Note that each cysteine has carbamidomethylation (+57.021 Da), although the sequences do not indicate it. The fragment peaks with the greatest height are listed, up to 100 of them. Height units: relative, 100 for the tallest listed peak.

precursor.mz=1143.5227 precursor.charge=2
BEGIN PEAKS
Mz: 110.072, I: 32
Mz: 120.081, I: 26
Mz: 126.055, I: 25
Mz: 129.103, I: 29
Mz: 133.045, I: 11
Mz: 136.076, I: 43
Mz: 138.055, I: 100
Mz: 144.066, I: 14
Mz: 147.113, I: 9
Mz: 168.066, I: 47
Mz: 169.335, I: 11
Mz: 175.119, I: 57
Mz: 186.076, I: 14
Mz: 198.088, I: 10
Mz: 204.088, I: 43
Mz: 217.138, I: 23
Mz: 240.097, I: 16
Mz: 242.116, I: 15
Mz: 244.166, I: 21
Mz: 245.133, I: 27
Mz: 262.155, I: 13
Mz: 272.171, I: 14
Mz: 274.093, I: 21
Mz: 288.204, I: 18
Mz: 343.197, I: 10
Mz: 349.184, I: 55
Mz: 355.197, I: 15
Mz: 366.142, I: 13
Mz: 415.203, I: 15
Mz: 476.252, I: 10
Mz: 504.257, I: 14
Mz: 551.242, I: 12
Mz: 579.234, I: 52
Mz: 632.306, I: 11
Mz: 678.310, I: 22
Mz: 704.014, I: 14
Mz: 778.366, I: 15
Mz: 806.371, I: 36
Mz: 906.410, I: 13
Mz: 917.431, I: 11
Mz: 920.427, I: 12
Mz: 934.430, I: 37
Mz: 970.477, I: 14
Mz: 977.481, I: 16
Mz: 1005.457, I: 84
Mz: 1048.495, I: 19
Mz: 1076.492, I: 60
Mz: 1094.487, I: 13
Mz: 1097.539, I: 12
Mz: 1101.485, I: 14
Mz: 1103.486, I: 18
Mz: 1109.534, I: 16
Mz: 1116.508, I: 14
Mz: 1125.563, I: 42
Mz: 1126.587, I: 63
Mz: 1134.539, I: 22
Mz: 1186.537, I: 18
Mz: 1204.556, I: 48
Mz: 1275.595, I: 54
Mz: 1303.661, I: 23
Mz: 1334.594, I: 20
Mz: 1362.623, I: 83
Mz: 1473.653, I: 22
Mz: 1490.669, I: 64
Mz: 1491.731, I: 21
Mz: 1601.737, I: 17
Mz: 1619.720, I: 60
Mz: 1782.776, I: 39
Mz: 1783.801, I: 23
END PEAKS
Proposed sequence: MLSTAYEQSAQAAQQVS(+27.99)DSSR (confidence 0.85); alternatively something unlisted (confidence 0.15)
PTMs: formylation on S17; Mass error: +3.4 ppm; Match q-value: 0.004; Protein match: Laminin subunit beta-3 (LAMB3, Q13751); Residues: 717-737; Residues whose order the peaks leave open: M1-L2, S3-A5, S17-D18
Identified fragments: 175.119 (y1) | 262.155 (y2) | 349.184 (y3) | 579.234 (y5) | 678.310 (y6) | 806.371 (y7) | 934.430 (y8) | 1005.457 (y9) | 1076.492 (y10) | 1204.556 (y11) | 1275.595 (y12) | 1362.623 (y13) | 1490.669 (y14) | 1619.720 (y15) | 1782.776 (y16) | 245.133 (b2) | 504.257 (b5) | 1186.537 (y11-H2O) | 1473.653 (y14-NH3) | 1601.737 (y15-H2O) | 415.203 (b4-H2O) | 906.410 (b8-H2O) | 1334.594 (b13-H2O) | 217.138 (a2) | 476.252 (a5) | 136.076 (imm(Y))

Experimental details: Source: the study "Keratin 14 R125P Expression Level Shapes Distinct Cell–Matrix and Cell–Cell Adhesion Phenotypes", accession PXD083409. Species sampled: Homo sapiens. Enzyme: trypsin. Run on Q Exactive HF.